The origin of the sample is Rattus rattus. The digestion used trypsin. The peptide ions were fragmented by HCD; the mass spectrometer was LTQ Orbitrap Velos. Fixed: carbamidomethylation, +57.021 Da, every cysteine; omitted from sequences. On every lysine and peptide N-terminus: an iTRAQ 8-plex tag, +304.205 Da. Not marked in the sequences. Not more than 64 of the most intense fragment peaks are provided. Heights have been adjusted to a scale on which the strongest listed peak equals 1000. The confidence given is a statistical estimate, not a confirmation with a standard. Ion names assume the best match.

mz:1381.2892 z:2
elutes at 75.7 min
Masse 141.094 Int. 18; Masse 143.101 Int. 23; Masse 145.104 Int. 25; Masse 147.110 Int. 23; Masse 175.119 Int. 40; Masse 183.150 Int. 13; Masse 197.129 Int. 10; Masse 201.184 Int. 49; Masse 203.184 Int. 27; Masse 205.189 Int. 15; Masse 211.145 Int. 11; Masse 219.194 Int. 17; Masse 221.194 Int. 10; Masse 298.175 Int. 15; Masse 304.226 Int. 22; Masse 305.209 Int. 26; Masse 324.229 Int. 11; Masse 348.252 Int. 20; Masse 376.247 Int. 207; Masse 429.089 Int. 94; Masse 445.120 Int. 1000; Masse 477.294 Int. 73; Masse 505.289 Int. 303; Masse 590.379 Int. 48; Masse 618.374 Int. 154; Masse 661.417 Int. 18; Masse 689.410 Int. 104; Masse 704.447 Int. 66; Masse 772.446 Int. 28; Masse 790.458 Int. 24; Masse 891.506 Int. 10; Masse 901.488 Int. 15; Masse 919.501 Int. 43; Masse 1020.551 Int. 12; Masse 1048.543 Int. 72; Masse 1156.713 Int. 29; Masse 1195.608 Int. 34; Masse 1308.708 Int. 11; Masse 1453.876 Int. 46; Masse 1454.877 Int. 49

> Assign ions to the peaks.
m/z 505.29: b2
m/z 376.25: b1
m/z 618.37: b3
m/z 689.41: b4
m/z 477.29: a2
m/z 1048.54: b7
m/z 704.45: y6
m/z 1454.88: y13 13C
m/z 590.38: a3
m/z 1453.88: y13
m/z 919.50: b6
m/z 175.12: y1
m/z 1195.61: b8
m/z 1156.71: y10
m/z 772.45: b5-H2O
m/z 305.21: tag ion
m/z 790.46: b5
m/z 348.25: a1
m/z 661.42: a4
m/z 901.49: b6-H2O
m/z 298.18: internal PVT
m/z 183.15: internal LP-CO
m/z 1020.55: a7
m/z 324.23: internal PIL
m/z 1308.71: b9
m/z 211.15: internal LP
m/z 891.51: a6
m/z 197.13: internal PV

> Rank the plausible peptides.
1. AELATEEFLPVTPILEGFVILR 0.99